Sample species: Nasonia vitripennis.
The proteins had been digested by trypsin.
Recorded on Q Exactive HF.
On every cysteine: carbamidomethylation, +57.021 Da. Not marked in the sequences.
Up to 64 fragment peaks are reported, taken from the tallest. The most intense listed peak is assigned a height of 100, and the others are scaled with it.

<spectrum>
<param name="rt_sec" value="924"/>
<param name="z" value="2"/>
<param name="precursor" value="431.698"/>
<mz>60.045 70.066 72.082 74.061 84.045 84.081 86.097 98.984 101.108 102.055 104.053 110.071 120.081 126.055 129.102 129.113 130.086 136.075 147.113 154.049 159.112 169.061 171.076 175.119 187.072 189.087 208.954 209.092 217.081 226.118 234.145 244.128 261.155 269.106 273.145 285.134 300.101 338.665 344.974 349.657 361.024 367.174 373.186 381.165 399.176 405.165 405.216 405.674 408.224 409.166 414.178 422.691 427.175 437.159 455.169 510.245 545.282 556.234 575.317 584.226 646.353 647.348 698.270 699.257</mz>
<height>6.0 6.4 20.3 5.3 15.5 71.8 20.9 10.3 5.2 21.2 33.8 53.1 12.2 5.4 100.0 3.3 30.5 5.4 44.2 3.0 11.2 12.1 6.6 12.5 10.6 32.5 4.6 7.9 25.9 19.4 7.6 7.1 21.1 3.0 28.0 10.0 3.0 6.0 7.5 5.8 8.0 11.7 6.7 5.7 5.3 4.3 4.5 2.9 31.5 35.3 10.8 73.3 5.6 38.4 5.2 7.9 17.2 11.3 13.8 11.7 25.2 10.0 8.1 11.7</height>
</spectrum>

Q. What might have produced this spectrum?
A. EGMHFNK
ID confidence: confident

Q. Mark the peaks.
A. y1+ (147.113); y2+ (261.155); y3+ (408.224); y4+ (545.282); y4++ (273.145); y5++ (338.665); y6++ (367.174); b2+ (187.072); b4+ (455.169); y1-H2O+ (129.102); y1-NH3+ (130.086); y2-NH3+ (244.128); b2-H2O+ (169.061); b3-H2O+ (300.101); b4-H2O+ (437.159); b5-H2O+ (584.226); b6-H2O+ (698.270); b6-NH3+ (699.257); a1+ (102.055); a4+ (427.175); precursor-H2O++ (422.691); int. MH (269.106); int. HF (285.134); int. HFN (399.176); imm. E-H2O (84.045); imm. K-NH3 (84.081); imm. K (101.108); imm. M (104.053); imm. H (110.071); imm. F (120.081)

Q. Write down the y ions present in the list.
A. y1, y2, y3, y4, y5 and y6.

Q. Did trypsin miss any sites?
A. No.